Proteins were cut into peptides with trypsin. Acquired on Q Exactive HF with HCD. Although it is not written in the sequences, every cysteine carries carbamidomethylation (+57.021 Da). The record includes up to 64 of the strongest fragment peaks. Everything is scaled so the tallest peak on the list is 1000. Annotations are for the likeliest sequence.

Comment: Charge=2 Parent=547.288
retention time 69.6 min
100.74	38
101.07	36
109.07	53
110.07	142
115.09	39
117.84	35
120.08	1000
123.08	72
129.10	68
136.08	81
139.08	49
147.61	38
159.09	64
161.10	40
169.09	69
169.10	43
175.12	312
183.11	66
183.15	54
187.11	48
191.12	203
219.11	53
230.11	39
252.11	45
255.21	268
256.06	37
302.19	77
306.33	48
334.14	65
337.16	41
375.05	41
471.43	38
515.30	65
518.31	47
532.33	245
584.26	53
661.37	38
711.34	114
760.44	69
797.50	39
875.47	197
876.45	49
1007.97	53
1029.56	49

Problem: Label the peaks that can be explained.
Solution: {"175.12": "y1+", "532.33": "y4+", "661.37": "y5+", "760.44": "y6+", "875.47": "y7+", "219.11": "b2+", "334.14": "b3+", "515.30": "y4-NH3+", "191.12": "a2+", "120.08": "immonium F"}

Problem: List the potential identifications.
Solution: FADVEPFLR, 99%

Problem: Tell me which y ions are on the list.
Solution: y1, y4, y5, y6 and y7.